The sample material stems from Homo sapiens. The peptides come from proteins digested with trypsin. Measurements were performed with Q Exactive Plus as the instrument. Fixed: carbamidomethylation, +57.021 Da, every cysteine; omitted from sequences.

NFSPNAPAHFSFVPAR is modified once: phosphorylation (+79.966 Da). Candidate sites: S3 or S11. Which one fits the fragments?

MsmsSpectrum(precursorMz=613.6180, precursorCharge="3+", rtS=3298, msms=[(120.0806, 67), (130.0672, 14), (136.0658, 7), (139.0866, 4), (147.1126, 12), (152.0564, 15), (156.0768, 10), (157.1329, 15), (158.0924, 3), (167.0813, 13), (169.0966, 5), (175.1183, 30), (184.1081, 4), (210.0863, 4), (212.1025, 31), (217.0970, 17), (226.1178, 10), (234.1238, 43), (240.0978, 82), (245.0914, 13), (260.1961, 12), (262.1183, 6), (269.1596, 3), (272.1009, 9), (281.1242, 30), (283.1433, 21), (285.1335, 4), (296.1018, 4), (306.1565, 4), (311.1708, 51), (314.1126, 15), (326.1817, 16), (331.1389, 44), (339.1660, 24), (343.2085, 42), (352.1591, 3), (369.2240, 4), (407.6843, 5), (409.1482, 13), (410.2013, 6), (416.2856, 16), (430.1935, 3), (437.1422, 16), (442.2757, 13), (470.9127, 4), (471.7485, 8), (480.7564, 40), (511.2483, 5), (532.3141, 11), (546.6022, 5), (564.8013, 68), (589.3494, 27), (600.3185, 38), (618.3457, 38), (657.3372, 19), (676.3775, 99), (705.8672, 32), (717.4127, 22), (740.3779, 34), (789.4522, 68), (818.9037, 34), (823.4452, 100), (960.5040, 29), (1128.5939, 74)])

The modified site is S3, giving NFS(ph)PNAPAHFSFVPAR. Putting the modification on S3 matches y6 at 676.3775, y7 at 823.4452 and y10 at 1128.5939; putting it on S11 does not.

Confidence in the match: almost certain
Fragment ions: [(175.1183, "y1"), (343.2085, "y3"), (442.2757, "y4"), (589.3494, "y5"), (676.3775, "y6"), (823.4452, "y7"), (960.5040, "y8"), (480.7564, "y8 2+"), (1128.5939, "y10"), (564.8013, "y10 2+"), (600.3185, "y11 2+"), (657.3372, "y12 2+"), (705.8672, "y13 2+"), (470.9127, "y13 3+"), (262.1183, "b2"), (158.0924, "y1-NH3"), (326.1817, "y3-NH3"), (471.7485, "y8-H2O 2+"), (740.3779, "y14-H3PO4 2+"), (245.0914, "b2-NH3"), (331.1389, "b3-H3PO4"), (234.1238, "a2"), (169.0966, "internal AP"), (184.1081, "internal PN-CO"), (212.1025, "internal PN"), (285.1335, "internal HF"), (306.1565, "internal PAH"), (120.0806, "Imm-F")]